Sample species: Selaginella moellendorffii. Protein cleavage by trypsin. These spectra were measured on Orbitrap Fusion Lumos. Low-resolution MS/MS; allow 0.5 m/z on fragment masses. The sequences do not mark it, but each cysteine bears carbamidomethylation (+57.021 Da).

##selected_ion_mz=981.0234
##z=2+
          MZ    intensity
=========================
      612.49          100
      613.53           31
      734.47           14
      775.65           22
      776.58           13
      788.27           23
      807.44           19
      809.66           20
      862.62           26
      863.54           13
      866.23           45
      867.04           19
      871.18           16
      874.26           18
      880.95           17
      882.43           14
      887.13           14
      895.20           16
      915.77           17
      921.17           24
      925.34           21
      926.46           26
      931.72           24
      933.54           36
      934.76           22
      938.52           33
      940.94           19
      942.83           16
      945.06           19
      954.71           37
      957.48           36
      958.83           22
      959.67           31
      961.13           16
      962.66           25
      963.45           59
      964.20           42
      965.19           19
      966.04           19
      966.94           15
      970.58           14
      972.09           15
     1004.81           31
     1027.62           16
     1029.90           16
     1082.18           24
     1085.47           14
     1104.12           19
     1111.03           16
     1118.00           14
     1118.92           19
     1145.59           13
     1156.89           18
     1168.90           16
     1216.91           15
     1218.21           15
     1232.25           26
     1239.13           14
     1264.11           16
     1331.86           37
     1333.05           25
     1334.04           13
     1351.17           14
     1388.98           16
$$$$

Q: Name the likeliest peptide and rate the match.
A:
1. ITTSVAGDVLAASYPPSVGR (confidence 0.99)

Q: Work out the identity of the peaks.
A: y(6) at 612.49 | y(6) isotope at 613.53 | y(7) at 775.65 | y(7) isotope at 776.58 | y(8) at 862.62 | y(8) isotope at 863.54 | y(18)^2+ at 874.26 | y(9) at 933.54 | b(10) at 957.48 | precursor-18^2+ at 972.09 | y(10) at 1004.81 | y(12) at 1216.91 | y(13) at 1331.86 | y(13) isotope at 1333.05 | y(14) at 1388.98

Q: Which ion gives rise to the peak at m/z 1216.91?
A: That's y(12) at m/z 1216.91, in other words the last 12 residues (VLAASYPPSVGR), charge 1+.

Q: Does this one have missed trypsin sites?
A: None.

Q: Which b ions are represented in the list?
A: b10.

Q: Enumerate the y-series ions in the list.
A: y6, y7, y8, y9, y10, y12, y13, y14 and y18.